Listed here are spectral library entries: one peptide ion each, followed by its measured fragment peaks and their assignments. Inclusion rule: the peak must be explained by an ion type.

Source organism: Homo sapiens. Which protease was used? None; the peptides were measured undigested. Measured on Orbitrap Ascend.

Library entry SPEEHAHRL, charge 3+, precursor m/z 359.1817
110.07/999 imm. H
317.18/96 y5(2+)
330.17/225 y8(3+)
425.26/139 y3
437.22/109 y7-18(2+)
446.23/91 y7(2+)
496.30/145 y4
633.36/100 y5
762.40/101 y6
Confidence: 99%

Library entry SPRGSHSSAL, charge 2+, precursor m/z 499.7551
203.14/40 y2
302.65/13 b6-18(2+)
485.25/15 b5
594.31/144 a6
622.31/278 b6
681.34/25 a7
691.33/115 b7-18
709.33/274 b7
768.38/30 a8
778.36/512 b8-18
796.37/345 b8
839.41/66 a9
849.40/428 b9-18
867.41/398 b9
998.50/999 precursor
Confidence: 99%

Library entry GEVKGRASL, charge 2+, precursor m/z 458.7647
159.08/56 a2
187.07/45 b2
503.29/285 y5
614.36/39 y6-17
631.39/321 y6
730.46/401 y7
785.42/54 b8
841.49/38 y8-18
916.52/999 precursor
Confidence: 99%